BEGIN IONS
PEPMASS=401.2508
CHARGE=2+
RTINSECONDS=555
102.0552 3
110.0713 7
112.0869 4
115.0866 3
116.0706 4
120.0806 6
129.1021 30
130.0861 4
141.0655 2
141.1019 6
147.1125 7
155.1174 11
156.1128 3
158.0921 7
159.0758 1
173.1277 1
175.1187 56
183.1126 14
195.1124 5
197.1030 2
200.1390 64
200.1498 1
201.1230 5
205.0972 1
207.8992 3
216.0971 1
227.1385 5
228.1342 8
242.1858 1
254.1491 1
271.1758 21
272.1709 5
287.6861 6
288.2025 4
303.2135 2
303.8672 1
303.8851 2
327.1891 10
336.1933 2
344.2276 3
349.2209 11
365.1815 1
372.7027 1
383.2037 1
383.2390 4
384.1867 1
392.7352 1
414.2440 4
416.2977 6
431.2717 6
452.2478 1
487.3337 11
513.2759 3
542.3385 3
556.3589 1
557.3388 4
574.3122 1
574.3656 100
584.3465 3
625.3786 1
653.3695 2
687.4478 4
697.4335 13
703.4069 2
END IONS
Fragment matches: y1 +R at 175.1187, y2 +K at 303.2135, y3 +L at 416.2977, y4 +A at 487.3337, y5 +S at 574.3656, y5^2+ at 287.6861, y6 +I at 687.4478, y6^2+ at 344.2276, b2 +NI at 228.1342, y1-NH3 at 158.0921, y5-H2O at 556.3589, y5-NH3 at 557.3388, a2 at 200.1390, precursor-NH3^2+ at 392.7352, int(SA-H2O) at 141.0655, int(SA) at 159.0758, int(IS-CO) at 173.1277, int(IS-H2O) at 183.1126, int(IS) at 201.1230, int(LK) at 242.1858, imm. R-NH3 at 112.0869
Call: NISALKR (prob. 99%)
Modified residues: none; Precursor mass error: +0.3 ppm; Matched intensity: 59%; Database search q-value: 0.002; From protein: TBC1 domain family member 9B (TBC1D9B, Q66K14); Location: 273-279; Order taken from the database: none

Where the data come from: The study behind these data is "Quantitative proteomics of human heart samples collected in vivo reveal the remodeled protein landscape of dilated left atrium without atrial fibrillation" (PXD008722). This one is from Homo sapiens. Sample conditions: material: right atrium biopsy; clinical group: mitral valve regurgitation; fraction: 9. Protease used: trypsin. The mass spectrometer used was Q Exactive, with HCD as the fragmentation method.